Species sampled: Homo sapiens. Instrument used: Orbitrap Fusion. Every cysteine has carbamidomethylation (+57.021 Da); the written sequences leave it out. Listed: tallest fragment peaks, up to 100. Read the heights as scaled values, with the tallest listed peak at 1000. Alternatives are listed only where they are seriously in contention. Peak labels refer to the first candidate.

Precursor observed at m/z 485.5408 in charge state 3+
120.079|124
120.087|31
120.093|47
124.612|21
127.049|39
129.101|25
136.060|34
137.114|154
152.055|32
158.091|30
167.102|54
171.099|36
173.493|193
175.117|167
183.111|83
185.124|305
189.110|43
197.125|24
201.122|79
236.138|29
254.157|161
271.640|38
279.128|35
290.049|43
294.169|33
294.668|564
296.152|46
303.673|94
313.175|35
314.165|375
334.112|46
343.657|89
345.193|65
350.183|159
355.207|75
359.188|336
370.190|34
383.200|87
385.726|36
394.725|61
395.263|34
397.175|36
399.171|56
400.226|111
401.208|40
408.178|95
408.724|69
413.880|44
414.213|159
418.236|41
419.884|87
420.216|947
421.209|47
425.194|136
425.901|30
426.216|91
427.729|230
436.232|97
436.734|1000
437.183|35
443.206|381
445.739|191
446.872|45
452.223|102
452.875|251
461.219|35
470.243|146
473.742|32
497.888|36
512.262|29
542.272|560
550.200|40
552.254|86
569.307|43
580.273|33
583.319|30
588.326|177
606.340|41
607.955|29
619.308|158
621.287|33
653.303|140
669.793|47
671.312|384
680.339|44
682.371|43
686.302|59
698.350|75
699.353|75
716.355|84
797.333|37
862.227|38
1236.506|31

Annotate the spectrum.
120.079 is immonium F | 185.124 is y1 | 236.138 is b2-H3PO4 | 271.640 is y4 2+ | 296.152 is y2-H2O | 314.165 is y2 | 334.112 is b2 | 343.657 is b5-H3PO4 2+ | 383.200 is b3-H3PO4 | 408.178 is b6-H3PO4 2+ | 425.194 is y3-H2O | 443.206 is y3 | 452.875 is precursor-H3PO4 3+ | 512.262 is y8-H3PO4 2+ | 542.272 is y4 | 550.200 is b4-H3PO4 | 653.303 is y5-H2O | 671.312 is y5 | 686.302 is b5-H3PO4

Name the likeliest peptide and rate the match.
R[Label:13C(6)15N(4)]S[Phospho]FS[Phospho]K[Label:13C(6)15N(2)]EVEER[Label:13C(6)15N(4)] (99%)

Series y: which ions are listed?
y1, y2, y3, y4 and y5.